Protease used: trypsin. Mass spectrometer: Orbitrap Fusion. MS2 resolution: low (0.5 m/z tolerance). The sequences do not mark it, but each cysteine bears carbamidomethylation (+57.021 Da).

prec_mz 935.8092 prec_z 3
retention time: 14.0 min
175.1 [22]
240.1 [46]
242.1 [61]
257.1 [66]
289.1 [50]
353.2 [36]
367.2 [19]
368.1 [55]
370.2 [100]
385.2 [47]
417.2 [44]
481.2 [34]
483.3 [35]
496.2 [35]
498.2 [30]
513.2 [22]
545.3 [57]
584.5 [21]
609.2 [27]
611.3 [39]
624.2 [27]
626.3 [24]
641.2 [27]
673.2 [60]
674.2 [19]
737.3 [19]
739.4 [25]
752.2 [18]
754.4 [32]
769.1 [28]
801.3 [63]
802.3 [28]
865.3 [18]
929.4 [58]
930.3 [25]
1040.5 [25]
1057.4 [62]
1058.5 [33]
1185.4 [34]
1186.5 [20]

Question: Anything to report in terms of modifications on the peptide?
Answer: Nope.

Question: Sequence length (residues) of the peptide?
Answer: The peptide is 22 residues long.

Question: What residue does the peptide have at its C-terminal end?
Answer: Arginine, R.

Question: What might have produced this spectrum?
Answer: LQQLQQQQQQQQLQQQQQQQNR
Reliability: high
Could also be: n/a

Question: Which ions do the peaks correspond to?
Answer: y1 at 175.1 | b2 at 242.1 | y2 at 289.1 | b3 at 370.2 | y3 at 417.2 | b4 at 483.3 | b8++ at 498.2 | y4 at 545.3 | b5 at 611.3 | b10++ at 626.3 | y5 at 673.2 | y5 13C at 674.2 | b6 at 739.4 | b12++ at 754.4 | y6 at 801.3 | y6 13C at 802.3 | y7 at 929.4 | y7 13C at 930.3 | y8-NH3 at 1040.5 | y8 at 1057.4 | y8 13C at 1058.5 | y9 at 1185.4 | y9 13C at 1186.5

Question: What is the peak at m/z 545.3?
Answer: The peak at m/z 545.3 is the ion y4, which here means the last 4 residues (QQNR), charge 1+.

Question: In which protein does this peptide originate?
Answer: non-specific serine/threonine protein kinase (msn, Q9W002, Drosophila melanogaster), residues 941 to 962.